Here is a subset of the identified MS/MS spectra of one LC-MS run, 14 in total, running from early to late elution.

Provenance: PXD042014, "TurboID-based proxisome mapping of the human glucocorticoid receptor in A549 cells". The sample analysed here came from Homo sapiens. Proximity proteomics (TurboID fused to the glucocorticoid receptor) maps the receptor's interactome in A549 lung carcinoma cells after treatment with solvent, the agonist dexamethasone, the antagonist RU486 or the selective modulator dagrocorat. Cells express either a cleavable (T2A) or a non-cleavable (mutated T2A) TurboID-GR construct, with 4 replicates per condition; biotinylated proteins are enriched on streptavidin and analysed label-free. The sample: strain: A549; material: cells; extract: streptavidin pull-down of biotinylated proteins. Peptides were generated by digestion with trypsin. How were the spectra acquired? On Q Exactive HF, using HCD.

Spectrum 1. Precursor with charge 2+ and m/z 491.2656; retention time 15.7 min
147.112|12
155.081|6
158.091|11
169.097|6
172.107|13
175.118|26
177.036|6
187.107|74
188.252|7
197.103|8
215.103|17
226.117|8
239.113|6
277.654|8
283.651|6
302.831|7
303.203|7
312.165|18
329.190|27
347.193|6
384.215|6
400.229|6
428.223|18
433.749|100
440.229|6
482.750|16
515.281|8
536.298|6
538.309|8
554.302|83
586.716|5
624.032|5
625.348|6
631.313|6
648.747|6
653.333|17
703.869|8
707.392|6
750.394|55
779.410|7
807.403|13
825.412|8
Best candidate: DVGRPQPGR
Probability correct: 0.99
Could also be: nothing close
Modifications: none
Calculated monoisotopic mass: 980.5152 Da
Mass error: +1.5 ppm
Residues whose order the peaks leave open: G3-R4, P5-Q6
Annotated peaks: 175.12 y1, 329.19 y3, 554.30 y5, 277.65 y5^2+, 384.22 y7^2+, 433.75 y8^2+, 215.10 b2, 428.22 b4, 653.33 b6, 750.39 b7, 807.40 b8, 158.09 y1-NH3, 312.17 y3-NH3, 347.19 y6-NH3^2+, 187.11 a2, 400.23 a4, 779.41 a8, 482.75 p-NH3^2+, 155.08 int(PG), 226.12 int(PQ)

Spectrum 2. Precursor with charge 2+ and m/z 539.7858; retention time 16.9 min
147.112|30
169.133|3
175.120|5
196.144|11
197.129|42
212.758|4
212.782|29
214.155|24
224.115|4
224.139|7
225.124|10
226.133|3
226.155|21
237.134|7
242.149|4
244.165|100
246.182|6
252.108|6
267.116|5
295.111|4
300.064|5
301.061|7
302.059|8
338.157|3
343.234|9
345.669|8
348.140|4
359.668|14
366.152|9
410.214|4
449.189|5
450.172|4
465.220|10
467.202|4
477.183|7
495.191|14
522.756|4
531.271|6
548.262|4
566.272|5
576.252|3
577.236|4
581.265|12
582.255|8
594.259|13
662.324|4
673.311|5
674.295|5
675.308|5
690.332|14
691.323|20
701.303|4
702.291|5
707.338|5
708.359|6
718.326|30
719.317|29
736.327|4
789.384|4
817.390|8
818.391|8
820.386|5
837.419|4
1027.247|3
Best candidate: QLENNHVPK
Probability correct: 0.95
Could also be: nothing close
Modifications: none
Calculated monoisotopic mass: 1077.5567 Da
Mass error: +0.3 ppm
Residues whose order the peaks leave open: Q1-L2, E3-H6
Annotated peaks: 147.11 y1, 244.17 y2, 343.23 y3, 837.42 y7, 242.15 b2, 226.16 y2-H2O, 820.39 y7-NH3, 224.14 b2-H2O, 225.12 b2-NH3, 581.27 b5-H2O, 582.26 b5-NH3, 718.33 b6-H2O, 359.67 b6-H2O^2+, 817.39 b7-H2O, 214.16 a2, 531.27 p-NH3^2+, 169.13 int(VP-CO), 197.13 int(VP), 224.12 int(NH-CO), 237.13 int(HV), 252.11 int(NH), 366.15 int(NNH), 465.22 int(NNHV), 495.19 int(ENNH)

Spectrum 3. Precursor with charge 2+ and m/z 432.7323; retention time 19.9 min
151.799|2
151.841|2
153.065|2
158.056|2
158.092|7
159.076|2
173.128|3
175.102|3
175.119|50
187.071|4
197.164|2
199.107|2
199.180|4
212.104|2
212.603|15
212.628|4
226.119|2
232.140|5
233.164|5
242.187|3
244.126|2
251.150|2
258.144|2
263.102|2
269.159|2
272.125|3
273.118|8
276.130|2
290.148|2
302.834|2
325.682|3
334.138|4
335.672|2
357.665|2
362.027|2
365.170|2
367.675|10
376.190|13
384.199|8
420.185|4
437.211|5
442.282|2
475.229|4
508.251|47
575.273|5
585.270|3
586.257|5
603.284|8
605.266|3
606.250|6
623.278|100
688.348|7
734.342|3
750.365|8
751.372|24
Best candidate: IKDAFDR
Probability correct: 0.99
Could also be: nothing close
Modifications: none
Calculated monoisotopic mass: 863.4501 Da
Mass error: -0.1 ppm
Residues whose order the peaks leave open: none
Annotated peaks: 175.12 y1, 290.15 y2, 437.21 y3, 508.25 y4, 623.28 y5, 751.37 y6, 376.19 y6^2+, 242.19 b2, 158.09 y1-NH3, 273.12 y2-NH3, 420.19 y3-NH3, 605.27 y5-H2O, 606.25 y5-NH3, 734.34 y6-NH3, 367.68 y6-NH3^2+, 159.08 int(DA-CO), 187.07 int(DA), 263.10 int(FD), 334.14 int(DAF)

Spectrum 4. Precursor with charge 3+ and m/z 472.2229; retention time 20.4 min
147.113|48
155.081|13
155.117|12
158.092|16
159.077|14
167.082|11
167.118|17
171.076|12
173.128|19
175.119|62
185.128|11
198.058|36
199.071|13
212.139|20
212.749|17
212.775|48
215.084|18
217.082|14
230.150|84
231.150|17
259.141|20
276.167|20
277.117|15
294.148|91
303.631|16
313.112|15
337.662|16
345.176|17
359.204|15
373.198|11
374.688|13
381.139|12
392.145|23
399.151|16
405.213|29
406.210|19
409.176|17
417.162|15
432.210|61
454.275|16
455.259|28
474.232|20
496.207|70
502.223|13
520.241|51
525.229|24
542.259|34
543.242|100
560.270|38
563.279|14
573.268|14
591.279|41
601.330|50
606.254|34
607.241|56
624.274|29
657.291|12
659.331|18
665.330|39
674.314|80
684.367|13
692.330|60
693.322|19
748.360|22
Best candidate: KFEDATVQSDM[Oxidation]K
Probability correct: 0.99
Could also be: nothing close
Modifications: oxidation on M11
Calculated monoisotopic mass: 1413.6446 Da
Mass error: +1.6 ppm
Residues whose order the peaks leave open: K1-E3, V7-Q8
Annotated peaks: 147.11 y1, 294.15 y2, 409.18 y3, 496.21 y4, 405.21 b3, 520.24 b4, 591.28 b5, 692.33 b6, 230.15 y2-CH4SO, 345.18 y3-CH4SO, 392.15 y3-NH3, 432.21 y4-CH4SO, 560.27 y5-CH4SO, 606.25 y5-H2O, 607.24 y5-NH3, 303.63 y5-H2O^2+, 259.14 b2-NH3, 573.27 b5-H2O, 674.31 b6-H2O, 337.66 b6-H2O^2+, 563.28 a5, 277.12 int(FE), 417.16 int(EDAT)

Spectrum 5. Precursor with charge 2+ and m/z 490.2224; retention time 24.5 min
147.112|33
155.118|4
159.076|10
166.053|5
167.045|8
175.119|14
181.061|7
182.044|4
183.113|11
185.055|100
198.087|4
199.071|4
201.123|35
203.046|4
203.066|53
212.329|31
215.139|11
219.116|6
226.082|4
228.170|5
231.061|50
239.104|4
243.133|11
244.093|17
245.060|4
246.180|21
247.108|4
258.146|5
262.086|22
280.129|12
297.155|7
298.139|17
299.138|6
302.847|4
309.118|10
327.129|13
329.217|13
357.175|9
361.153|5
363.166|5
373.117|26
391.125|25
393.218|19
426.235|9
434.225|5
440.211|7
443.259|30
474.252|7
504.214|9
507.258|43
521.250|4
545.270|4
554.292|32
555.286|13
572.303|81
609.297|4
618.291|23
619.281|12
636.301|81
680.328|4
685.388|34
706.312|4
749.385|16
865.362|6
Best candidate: DDIENM[Oxidation]VK
Probability correct: 0.99
Could also be: nothing close
Modifications: oxidation on M6
Calculated monoisotopic mass: 978.4328 Da
Mass error: -2.6 ppm
Residues whose order the peaks leave open: none
Annotated peaks: 147.11 y1, 246.18 y2, 393.22 y3, 507.26 y4, 636.30 y5, 749.39 y6, 231.06 b2, 228.17 y2-H2O, 329.22 y3-CH4SO, 443.26 y4-CH4SO, 572.30 y5-CH4SO, 618.29 y5-H2O, 685.39 y6-CH4SO, 203.07 a2, 357.18 int(IEN), 361.15 int(NM[Oxidation]V), 373.12 int(ENM[Oxidation]-H2O), 391.13 int(ENM[Oxidation]), 504.21 int(IENM[Oxidation])

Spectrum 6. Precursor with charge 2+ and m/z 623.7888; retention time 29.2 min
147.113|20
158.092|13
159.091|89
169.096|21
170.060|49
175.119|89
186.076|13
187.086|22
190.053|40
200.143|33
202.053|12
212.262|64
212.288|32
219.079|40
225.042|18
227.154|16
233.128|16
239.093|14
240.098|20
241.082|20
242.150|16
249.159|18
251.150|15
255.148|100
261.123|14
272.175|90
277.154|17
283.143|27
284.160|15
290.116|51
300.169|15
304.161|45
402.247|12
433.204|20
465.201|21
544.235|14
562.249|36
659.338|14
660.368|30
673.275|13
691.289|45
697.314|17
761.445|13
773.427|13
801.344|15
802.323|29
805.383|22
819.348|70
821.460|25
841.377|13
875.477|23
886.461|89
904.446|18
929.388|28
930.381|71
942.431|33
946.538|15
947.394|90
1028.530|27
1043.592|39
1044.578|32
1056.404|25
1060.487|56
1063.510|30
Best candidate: WLQQEEEER
Probability correct: 0.99
Could also be: nothing close
Modifications: none
Calculated monoisotopic mass: 1245.5626 Da
Mass error: +0.4 ppm
Residues whose order the peaks leave open: none
Annotated peaks: 175.12 y1, 304.16 y2, 433.20 y3, 562.25 y4, 691.29 y5, 819.35 y6, 947.39 y7, 1060.49 y8, 300.17 b2, 158.09 y1-NH3, 544.24 y4-H2O, 673.28 y5-H2O, 801.34 y6-H2O, 802.32 y6-NH3, 929.39 y7-H2O, 930.38 y7-NH3, 465.20 y7-H2O^2+, 272.18 a2, 242.15 int(LQ), 159.09 W immonium

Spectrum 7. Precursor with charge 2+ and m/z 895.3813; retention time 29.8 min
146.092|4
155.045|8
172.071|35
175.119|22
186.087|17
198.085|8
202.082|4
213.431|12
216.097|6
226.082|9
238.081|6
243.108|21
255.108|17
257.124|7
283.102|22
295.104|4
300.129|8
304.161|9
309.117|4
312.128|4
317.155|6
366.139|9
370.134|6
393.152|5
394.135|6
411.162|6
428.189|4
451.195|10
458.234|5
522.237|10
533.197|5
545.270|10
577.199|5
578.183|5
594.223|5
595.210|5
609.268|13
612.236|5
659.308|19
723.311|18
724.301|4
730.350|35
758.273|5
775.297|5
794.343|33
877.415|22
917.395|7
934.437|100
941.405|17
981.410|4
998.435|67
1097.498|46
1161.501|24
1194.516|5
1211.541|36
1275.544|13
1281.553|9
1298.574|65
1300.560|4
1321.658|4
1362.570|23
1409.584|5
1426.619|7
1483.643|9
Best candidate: GNAGQSNYGFANSAM[Oxidation]ER
Probability correct: 0.99
Could also be: nothing close
Modifications: oxidation on M15
Calculated monoisotopic mass: 1788.7486 Da
Mass error: -0.3 ppm
Residues whose order the peaks leave open: G1-N2
Annotated peaks: 175.12 y1, 304.16 y2, 451.20 y3, 522.24 y4, 609.27 y5, 723.31 y6, 794.34 y7, 941.41 y8, 998.44 y9, 1161.50 y10, 1275.54 y11, 1362.57 y12, 172.07 b2, 243.11 b3, 300.13 b4, 428.19 b5, 458.23 y4-CH4SO, 545.27 y5-CH4SO, 659.31 y6-CH4SO, 730.35 y7-CH4SO, 877.42 y8-CH4SO, 934.44 y9-CH4SO, 981.41 y9-NH3, 1097.50 y10-CH4SO, 1211.54 y11-CH4SO, 1298.57 y12-CH4SO, 155.05 b2-NH3, 226.08 b3-NH3, 283.10 b4-NH3, 411.16 b5-NH3, 612.24 b7-NH3, 775.30 b8-NH3, 186.09 int(NA), 198.09 int(QS-H2O), 202.08 int(SN), 216.10 int(QS), 257.12 int(AGQ)

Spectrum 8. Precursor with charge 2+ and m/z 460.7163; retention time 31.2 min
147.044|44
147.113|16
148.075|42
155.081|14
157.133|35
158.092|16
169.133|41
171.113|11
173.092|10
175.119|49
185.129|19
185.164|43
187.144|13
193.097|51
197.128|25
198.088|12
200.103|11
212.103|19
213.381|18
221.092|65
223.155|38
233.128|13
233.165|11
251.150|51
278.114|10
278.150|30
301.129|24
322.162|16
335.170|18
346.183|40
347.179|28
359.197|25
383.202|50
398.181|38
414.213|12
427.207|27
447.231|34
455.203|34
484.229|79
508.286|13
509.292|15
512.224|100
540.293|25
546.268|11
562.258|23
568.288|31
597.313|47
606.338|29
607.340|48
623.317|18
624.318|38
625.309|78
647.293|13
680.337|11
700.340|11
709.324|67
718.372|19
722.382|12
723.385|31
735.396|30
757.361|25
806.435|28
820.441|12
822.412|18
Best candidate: YNPQENR
Probability correct: 0.90
Could also be: nothing close
Modifications: none
Calculated monoisotopic mass: 919.4148 Da
Mass error: +3.5 ppm
Residues whose order the peaks leave open: Q4-N6
Annotated peaks: 175.12 y1, 546.27 y4, 322.16 y5^2+, 757.36 y6, 278.11 b2, 158.09 y1-NH3, 625.31 y5-H2O

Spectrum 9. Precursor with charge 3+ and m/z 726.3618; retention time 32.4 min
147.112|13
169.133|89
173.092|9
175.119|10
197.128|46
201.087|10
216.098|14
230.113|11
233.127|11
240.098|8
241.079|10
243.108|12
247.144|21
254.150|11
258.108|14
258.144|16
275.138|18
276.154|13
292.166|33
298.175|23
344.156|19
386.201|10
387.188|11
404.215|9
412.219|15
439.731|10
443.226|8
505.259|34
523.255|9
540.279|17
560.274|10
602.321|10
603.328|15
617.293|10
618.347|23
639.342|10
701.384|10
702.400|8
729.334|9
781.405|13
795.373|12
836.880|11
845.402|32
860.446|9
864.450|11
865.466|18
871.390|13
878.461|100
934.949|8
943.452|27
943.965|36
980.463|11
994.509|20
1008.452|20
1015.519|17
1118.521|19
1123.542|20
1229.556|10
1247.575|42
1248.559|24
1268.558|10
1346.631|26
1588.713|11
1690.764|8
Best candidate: YKPVTNQVECHPYLTQEK
Probability correct: 0.99
Could also be: nothing close
Modifications: none
Calculated monoisotopic mass: 2176.0623 Da
Mass error: +0.6 ppm
Residues whose order the peaks leave open: Y1-K2, P3-V4, N6-Q7
Annotated peaks: 147.11 y1, 276.15 y2, 404.22 y3, 505.26 y4, 618.35 y5, 781.41 y6, 878.46 y7, 439.73 y7^2+, 1015.52 y8, 1118.52 y9, 1247.58 y10, 1346.63 y11, 1588.71 y13, 845.40 y14^2+, 943.45 y16^2+, 292.17 b2, 258.14 y2-H2O, 386.20 y3-H2O, 387.19 y3-NH3, 860.45 y7-H2O, 1229.56 y10-H2O, 729.33 y12-NH3^2+, 836.88 y14-NH3^2+, 934.95 y16-NH3^2+, 275.14 b2-NH3, 169.13 int(PV-CO), 197.13 int(PV), 216.10 int(TN), 230.11 int(TQ), 240.10 int(QE-H2O), 243.11 int(NQ), 258.11 int(QE), 298.18 int(PVT), 344.16 int(TNQ), 412.22 int(PVTN), 443.23 int(VTNQ), 540.28 int(PVTNQ), 639.34 int(PVTNQV)

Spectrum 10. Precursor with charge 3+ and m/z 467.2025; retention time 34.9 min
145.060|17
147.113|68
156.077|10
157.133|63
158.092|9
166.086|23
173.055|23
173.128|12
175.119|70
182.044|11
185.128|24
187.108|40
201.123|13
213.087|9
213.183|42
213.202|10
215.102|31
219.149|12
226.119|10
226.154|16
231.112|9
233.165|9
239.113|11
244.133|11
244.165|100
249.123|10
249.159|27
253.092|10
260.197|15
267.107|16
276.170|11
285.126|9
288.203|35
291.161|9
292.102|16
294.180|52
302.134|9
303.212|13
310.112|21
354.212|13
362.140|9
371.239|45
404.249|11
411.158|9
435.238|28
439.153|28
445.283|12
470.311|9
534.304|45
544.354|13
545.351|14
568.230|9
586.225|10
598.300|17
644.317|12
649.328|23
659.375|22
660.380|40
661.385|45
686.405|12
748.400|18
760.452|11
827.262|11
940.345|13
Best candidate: GDHEFTDYM[Oxidation]IR
Probability correct: 0.99
Could also be: nothing close
Modifications: oxidation on M9
Calculated monoisotopic mass: 1398.5874 Da
Mass error: -1.2 ppm
Residues whose order the peaks leave open: G1-D2, T6-D7
Annotated peaks: 175.12 y1, 288.20 y2, 435.24 y3, 598.30 y4, 173.06 b2, 310.11 b3, 439.15 b4, 586.23 b5, 158.09 y1-NH3, 371.24 y3-CH4SO, 534.30 y4-CH4SO, 649.33 y5-CH4SO, 292.10 b3-H2O, 145.06 a2, 411.16 a4

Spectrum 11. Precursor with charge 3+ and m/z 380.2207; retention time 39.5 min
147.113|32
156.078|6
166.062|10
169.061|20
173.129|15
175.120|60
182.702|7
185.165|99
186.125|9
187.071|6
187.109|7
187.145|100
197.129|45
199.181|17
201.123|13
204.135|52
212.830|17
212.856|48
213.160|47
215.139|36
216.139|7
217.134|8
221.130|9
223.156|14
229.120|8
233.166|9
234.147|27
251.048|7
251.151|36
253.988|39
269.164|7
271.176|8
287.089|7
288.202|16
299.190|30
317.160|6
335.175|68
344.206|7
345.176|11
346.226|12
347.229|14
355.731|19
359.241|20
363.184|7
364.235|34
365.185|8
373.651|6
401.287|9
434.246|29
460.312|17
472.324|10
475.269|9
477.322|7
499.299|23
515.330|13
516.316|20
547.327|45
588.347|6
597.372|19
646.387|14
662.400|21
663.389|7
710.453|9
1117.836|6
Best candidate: EGEIIHLISK
Probability correct: 0.90
Could also be: nothing close
Modifications: none
Calculated monoisotopic mass: 1137.6394 Da
Mass error: +0.8 ppm
Residues whose order the peaks leave open: E1-G2, E3-I4
Annotated peaks: 147.11 y1, 234.15 y2, 347.23 y3, 460.31 y4, 597.37 y5, 299.19 y5^2+, 710.45 y6, 355.73 y6^2+, 187.07 b2, 169.06 b2-H2O

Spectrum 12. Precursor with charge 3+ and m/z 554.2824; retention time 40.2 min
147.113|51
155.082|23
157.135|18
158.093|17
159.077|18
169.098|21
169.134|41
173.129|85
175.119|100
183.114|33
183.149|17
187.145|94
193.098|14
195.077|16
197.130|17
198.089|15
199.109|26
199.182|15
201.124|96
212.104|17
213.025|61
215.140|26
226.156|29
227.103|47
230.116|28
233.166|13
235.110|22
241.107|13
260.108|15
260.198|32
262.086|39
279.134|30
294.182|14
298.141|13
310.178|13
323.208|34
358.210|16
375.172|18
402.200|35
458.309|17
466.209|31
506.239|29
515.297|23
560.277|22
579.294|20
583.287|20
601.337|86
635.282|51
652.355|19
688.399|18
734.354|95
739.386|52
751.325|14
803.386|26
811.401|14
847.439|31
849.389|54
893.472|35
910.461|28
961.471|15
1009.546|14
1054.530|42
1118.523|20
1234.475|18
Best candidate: LSLTQSDISHIGSM[Oxidation]R
Probability correct: 0.90
Could also be: nothing close
Modifications: oxidation on M14
Calculated monoisotopic mass: 1659.8250 Da
Mass error: +0.2 ppm
Residues whose order the peaks leave open: L1-S2, L3-Q5, S6-I8, S9-H10, G12-M14
Annotated peaks: 175.12 y1, 466.21 y4, 579.29 y5, 803.39 y7, 402.20 y7^2+, 1118.52 y10, 201.12 b2, 158.09 y1-NH3, 515.30 y5-CH4SO, 652.36 y6-CH4SO, 739.39 y7-CH4SO, 1054.53 y10-CH4SO, 183.11 b2-H2O, 173.13 a2

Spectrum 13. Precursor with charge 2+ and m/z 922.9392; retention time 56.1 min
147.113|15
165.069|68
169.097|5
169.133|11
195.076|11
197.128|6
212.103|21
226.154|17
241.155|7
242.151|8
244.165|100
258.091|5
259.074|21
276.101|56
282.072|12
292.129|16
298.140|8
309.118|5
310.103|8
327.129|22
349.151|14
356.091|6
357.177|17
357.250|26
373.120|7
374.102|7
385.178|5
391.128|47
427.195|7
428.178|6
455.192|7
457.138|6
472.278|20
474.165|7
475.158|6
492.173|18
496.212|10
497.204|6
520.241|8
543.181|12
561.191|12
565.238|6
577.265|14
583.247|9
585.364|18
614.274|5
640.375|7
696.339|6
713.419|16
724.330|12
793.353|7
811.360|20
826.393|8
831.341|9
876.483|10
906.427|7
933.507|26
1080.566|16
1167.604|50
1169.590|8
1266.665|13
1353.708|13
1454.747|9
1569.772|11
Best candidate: M[Oxidation]QDTSVSFGYQLDLPK
Probability correct: 0.99
Could also be: nothing close
Modifications: oxidation on M1
Calculated monoisotopic mass: 1843.8662 Da
Mass error: -1.3 ppm
Residues whose order the peaks leave open: M1-Q2
Annotated peaks: 147.11 y1, 244.17 y2, 357.25 y3, 472.28 y4, 585.36 y5, 713.42 y6, 876.48 y7, 933.51 y8, 1080.57 y9, 1167.60 y10, 1266.67 y11, 1353.71 y12, 1454.75 y13, 1569.77 y14, 276.10 b2, 391.13 b3, 492.17 b4, 226.15 y2-H2O, 212.10 b2-CH4SO, 258.09 b2-H2O, 259.07 b2-NH3, 327.13 b3-CH4SO, 373.12 b3-H2O, 374.10 b3-NH3, 428.18 b4-CH4SO, 474.17 b4-H2O, 475.16 b4-NH3, 561.19 b5-H2O, 614.27 b6-CH4SO, 242.15 int(QL), 292.13 int(YQ), 349.15 int(GYQ), 357.18 int(QLD), 455.19 int(SFGY), 520.24 int(YQLD)

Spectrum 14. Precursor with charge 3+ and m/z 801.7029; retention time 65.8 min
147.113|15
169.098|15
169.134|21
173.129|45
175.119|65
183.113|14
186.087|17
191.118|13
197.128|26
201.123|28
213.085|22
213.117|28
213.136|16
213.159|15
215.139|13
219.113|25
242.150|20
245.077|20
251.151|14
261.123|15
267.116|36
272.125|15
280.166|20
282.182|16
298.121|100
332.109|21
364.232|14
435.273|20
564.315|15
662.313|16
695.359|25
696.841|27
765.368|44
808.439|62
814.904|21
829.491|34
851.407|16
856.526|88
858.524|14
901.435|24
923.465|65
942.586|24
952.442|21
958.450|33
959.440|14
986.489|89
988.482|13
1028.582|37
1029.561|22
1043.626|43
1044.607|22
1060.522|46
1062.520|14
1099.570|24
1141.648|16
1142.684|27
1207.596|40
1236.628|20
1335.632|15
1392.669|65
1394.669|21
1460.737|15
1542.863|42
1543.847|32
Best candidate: CPVTVCGDVHGQFHDLMELFR
Probability correct: 0.99
Could also be: nothing close
Modifications: none
Calculated monoisotopic mass: 2402.0970 Da
Mass error: -4.2 ppm
Residues whose order the peaks leave open: C1-V5, C6-D8, G11-Q12, L19-F20
Annotated peaks: 175.12 y1, 435.27 y3, 564.32 y4, 695.36 y5, 808.44 y6, 923.47 y7, 1060.52 y8, 1207.60 y9, 1392.67 y11, 696.84 y11^2+, 765.37 y12^2+, 814.90 y13^2+, 952.44 y16^2+, 272.13 int(GDV)